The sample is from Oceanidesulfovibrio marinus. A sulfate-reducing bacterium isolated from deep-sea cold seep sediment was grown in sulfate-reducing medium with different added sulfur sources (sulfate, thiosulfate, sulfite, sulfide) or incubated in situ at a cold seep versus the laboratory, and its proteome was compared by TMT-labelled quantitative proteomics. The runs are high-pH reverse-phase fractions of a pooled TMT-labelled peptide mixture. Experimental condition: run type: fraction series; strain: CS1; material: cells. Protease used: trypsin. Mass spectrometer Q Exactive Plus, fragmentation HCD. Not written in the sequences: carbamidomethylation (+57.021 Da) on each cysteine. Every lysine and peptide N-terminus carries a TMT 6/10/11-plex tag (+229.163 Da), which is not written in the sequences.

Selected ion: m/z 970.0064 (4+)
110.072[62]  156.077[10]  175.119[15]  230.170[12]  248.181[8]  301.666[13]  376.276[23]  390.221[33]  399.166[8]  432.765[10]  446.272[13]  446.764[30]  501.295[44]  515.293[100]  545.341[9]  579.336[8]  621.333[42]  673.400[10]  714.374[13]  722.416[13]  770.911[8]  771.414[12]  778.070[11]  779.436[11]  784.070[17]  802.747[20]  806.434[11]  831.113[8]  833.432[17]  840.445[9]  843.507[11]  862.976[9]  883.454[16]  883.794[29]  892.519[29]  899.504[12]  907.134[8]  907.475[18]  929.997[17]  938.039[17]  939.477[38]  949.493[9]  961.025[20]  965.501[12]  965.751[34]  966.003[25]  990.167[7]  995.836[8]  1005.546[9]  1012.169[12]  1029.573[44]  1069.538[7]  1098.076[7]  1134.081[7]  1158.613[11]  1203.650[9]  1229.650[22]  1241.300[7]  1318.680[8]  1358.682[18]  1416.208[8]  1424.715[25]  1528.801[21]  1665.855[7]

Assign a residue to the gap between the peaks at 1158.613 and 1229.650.
The interval measures 71.037 and matches alanine (A), residue mass 71.037.

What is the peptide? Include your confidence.
GLNAHGIHPDWIALNNGTTHGLEAEGEGIQVGLTR (confidence 99%)

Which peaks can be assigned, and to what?
515.293 is b8²⁺, 110.072 is immonium H, 1029.573 is b8, 621.333 is b10²⁺, 965.751 is precursor-NH3⁴⁺, 390.221 is b6²⁺, 446.764 is b7²⁺, 883.794 is b23³⁺ 13C, 892.519 is b7, 966.003 is precursor-NH3⁴⁺ 13C, 1424.715 is b25²⁺, 1229.650 is y12, 1528.801 is y15, 802.747 is b21³⁺, 907.475 is b24³⁺ 13C, 1358.682 is y13, 833.432 is y16²⁺, 883.454 is b23³⁺, 175.119 is y1, 714.374 is b11²⁺, 722.416 is b5, 446.272 is y4, 230.170 is tag ion, 771.414 is b12²⁺ 13C, 965.501 is precursor-H2O⁴⁺, 1012.169 is b27³⁺, 779.436 is b6, 843.507 is y8, 1158.613 is y11, 806.434 is b13²⁺, 673.400 is y6, 862.976 is b14²⁺, 840.445 is b22³⁺, 545.341 is y5, 1318.680 is y25²⁺, 907.134 is b24³⁺, 399.166 is internal PDW, 770.911 is b12²⁺, 995.836 is y28³⁺, 1416.208 is b25-NH3²⁺, 1665.855 is y16

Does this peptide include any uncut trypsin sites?
The peptide contains none.

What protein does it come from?
Class II fructose-bisphosphate aldolase (E8L03_19360, A0ABX6NJV8), residues 204 to 238; the same sequence is also encoded elsewhere (other genes: 1).

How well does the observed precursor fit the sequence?
Calculated m/z 970.0040 implies an error of +2.5 ppm.

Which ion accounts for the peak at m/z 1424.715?
That peak, m/z 1424.715, is b25²⁺: the first 25 residues (GLNAHGIHPDWIALNNGTTHGLEAE), charge 2+.